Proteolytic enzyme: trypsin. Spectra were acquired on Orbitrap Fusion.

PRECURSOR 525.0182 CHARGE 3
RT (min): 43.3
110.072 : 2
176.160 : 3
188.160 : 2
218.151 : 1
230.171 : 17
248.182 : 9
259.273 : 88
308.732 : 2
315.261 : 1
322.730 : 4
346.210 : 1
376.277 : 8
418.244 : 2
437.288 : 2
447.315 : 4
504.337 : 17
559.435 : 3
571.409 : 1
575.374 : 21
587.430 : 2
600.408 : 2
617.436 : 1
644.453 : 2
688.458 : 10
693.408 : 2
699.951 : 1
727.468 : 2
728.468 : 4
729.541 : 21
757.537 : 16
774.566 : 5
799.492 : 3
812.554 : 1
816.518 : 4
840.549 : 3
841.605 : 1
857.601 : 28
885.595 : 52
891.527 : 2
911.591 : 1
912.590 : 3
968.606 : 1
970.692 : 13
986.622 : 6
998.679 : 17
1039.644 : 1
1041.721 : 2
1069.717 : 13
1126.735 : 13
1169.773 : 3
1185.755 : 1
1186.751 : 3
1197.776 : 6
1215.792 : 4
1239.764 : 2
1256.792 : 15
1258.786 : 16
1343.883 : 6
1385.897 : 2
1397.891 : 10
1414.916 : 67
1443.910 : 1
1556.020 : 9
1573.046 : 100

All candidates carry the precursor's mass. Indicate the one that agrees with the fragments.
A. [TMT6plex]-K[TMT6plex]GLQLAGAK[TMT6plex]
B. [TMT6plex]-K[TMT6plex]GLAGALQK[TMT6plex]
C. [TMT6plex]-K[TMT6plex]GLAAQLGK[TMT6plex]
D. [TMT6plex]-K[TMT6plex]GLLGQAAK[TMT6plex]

A; [TMT6plex]-K[TMT6plex]GLQLAGAK[TMT6plex].

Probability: 99%
Labelled peaks:
- 1573.05: precursor
- 885.60: b4
- 857.60: a4
- 729.54: a3
- 575.37: y4
- 504.34: y3
- 998.68: b5
- 230.17: cleaved tag
- 757.54: b3
- 1126.74: b7
- 1069.72: b6
- 688.46: y5
- 376.28: y1
- 1197.78: b8
- 986.62: y8
- 816.52: y6
- 447.32: y2
- 322.73: b2²⁺
- 799.49: y6-NH3
- 559.44: a1
- 587.43: b1
- 1041.72: a6
- 644.45: b2